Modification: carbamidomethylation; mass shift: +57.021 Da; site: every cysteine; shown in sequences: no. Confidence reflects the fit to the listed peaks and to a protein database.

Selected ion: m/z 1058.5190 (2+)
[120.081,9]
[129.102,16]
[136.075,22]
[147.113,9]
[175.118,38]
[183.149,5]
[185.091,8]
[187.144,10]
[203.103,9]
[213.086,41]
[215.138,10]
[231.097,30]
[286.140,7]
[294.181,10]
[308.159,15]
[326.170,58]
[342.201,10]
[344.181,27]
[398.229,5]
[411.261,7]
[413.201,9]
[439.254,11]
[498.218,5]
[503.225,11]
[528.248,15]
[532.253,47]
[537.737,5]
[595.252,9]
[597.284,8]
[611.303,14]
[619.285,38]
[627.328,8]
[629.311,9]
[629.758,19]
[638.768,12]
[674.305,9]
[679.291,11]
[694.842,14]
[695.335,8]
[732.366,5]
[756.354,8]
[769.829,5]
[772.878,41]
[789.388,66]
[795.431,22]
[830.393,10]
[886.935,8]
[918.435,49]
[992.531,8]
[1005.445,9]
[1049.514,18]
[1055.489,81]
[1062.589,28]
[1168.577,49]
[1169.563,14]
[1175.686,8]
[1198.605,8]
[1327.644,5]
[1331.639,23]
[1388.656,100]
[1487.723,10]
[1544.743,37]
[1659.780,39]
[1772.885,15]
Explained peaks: y1 +R at 175.118 | y4 +PME at 532.253 | y5 +S at 619.285 | y6 +L at 732.366 | y7 +G at 789.388 | y8 +E at 918.435 | y9 +H at 1055.489 | y9 2+ at 528.248 | y10 +L at 1168.577 | y11 +Y at 1331.639 | y12 +G at 1388.656 | y12 2+ at 694.842 | y13 +V at 1487.723 | y14 +G at 1544.743 | y14 2+ at 772.878 | y15 +N(deam) at 1659.780 | y15 2+ at 830.393 | y16 2+ +L at 886.935 | b2 +ET at 231.097 | b3 +L at 344.181 | b6 +LN(deam)G at 629.311 | b11 at 1198.605 | b12 +E at 1327.644 | b2-H2O at 213.086 | b3-H2O at 326.170 | b4-H2O at 439.254 | b6-H2O at 611.303 | a2 at 203.103 | prec-H2O 2+ at 1049.514 | internal SP at 185.091 | internal TL-CO at 187.144 | internal TL at 215.138 | internal LN(deam)G at 286.140 | internal LLN(deam) at 342.201 | immonium Y at 136.075
Best hit: ETLLN(deam)GVGYLHEGLSPMER (99%)
PTMs: deamidation on N5; Elemental formula: C92H146N24O31S; Error: -3.4 ppm; Intensity explained: 76%; Bond coverage: 15 of 18; Protein match: U5 small nuclear ribonucleoprotein 200 kDa helicase (Snrnp200, Q6P4T2); Position in protein: 1611-1629; Taxon: Mus musculus; Residues the ladder does not order: E1-T2, P16-E18

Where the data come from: The sample was taken from Mus musculus. The sample: material: male germ cells; fraction: fraction 2. Proteins were proteolysed with trypsin. Setup: Q Exactive HF, HCD.